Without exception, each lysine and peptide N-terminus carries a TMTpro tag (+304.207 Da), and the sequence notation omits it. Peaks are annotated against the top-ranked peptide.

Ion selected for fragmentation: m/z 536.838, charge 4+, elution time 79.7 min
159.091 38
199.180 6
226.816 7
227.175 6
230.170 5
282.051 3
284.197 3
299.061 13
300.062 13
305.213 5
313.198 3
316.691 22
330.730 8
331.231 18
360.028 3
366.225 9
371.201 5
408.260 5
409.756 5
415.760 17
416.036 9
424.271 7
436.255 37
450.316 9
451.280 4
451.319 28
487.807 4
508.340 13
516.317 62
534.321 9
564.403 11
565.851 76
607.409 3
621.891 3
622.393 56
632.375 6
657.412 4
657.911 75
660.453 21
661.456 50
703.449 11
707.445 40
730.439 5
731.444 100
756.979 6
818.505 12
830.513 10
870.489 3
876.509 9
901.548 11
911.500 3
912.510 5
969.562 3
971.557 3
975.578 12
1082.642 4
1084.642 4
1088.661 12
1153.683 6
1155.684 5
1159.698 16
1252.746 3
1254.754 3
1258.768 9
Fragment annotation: y1 = 451.32 | y2 = 508.34 | y3 = 607.41 | y5 = 818.51 | y5^2 = 409.76 | y6^2 = 487.81 | y7^2 = 516.32 | y8^2 = 565.85 | y9^2 = 622.39 | y10^2 = 657.91 | y11^2 = 707.45 | y12^2 = 756.98 | b1 = 436.26 | b3 = 632.38 | b4 = 731.44 | b5 = 830.51 | b6 = 901.55 | a1 = 408.26 | a4 = 703.45 | int(VAL) = 284.20 | int(VGR) = 313.20 | intact tag = 305.21
Peptide matches:
* MVPVVALVGRPNVGK: 99%
Elemental formula: C85[13C]14H172N22[15N]4O23S; Explained intensity: 59%; Bonds covered: 12 of 14; Observed mass: 2143.323 Da

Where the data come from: The peptides result from digestion with trypsin. Which instrument? Orbitrap Fusion Lumos.